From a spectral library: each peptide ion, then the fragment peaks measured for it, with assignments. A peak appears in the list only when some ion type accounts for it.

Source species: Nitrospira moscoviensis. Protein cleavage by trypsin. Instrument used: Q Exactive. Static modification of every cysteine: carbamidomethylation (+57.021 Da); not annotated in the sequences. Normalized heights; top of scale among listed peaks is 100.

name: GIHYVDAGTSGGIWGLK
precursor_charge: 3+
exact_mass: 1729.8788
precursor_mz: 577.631
Mz: [129.102, 130.085, 136.075, 143.117, 147.112, 159.090, 228.135, 290.161, 308.169, 317.216, 357.190, 471.233, 503.298, 673.404, 685.328, 728.374, 730.422, 756.360, 817.449]
h: [86.30, 40.85, 100.00, 43.64, 60.92, 53.31, 16.75, 41.15, 40.25, 37.46, 22.23, 54.41, 79.44, 32.12, 24.85, 23.66, 67.62, 21.88, 47.10]
annotation: ["y1-H2O", "y1-NH3", "Y immonium", "a2", "y1", "W immonium", "internal GGI", "b3-H2O", "b3", "y3", "internal GIW", "b4", "y4", "y6", "b6", "a7", "y7", "b7", "y8"]
Estimated confidence: high

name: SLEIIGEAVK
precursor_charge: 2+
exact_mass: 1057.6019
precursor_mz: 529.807
Mz: [84.045, 84.081, 86.097, 129.102, 130.086, 147.113, 173.128, 183.115, 201.123, 258.106, 300.156, 317.218, 330.165, 503.282, 616.364, 858.490]
h: [14.93, 14.28, 51.03, 17.26, 8.22, 10.61, 100.00, 5.26, 29.91, 8.99, 5.49, 10.52, 10.79, 8.79, 16.78, 9.79]
annotation: ["E-H2O immonium", "K-NH3 immonium", "L/I immonium", "y1-H2O", "y1-NH3", "y1", "a2", "b2-H2O", "b2", "internal GEA", "internal IGE", "y3", "b3", "y5", "y6", "y8"]
Estimated confidence: high

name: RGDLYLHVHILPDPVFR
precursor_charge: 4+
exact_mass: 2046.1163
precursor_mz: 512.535
Mz: [175.118, 185.091, 213.085, 259.655, 329.151, 421.256, 428.226, 477.762, 518.305, 546.289, 602.834, 718.386, 730.386, 855.447, 926.521, 954.514]
h: [13.56, 7.86, 14.54, 16.48, 7.88, 16.35, 29.74, 15.81, 100.00, 32.15, 17.36, 15.67, 11.22, 18.25, 13.12, 34.33]
annotation: ["y1", "internal PD-CO", "internal PD", "y4(2+)", "b3", "y3", "b7(2+)", "b8(2+)", "y4", "b9(2+)", "b10(2+)", "b6", "y6", "b7", "a8", "b8"]
Estimated confidence: high

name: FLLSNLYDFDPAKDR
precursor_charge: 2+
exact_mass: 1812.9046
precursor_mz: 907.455
Mz: [136.076, 175.118, 202.080, 233.164, 261.159, 315.164, 569.306, 586.327, 848.428, 963.448, 1126.508, 1239.590]
h: [7.14, 29.86, 6.38, 44.41, 33.67, 8.51, 8.19, 100.00, 15.75, 16.33, 27.05, 6.79]
annotation: ["Y immonium", "y1", "internal SN", "a2", "b2", "internal LSN", "y5-NH3", "y5", "y7", "y8", "y9", "y10"]
Estimated confidence: high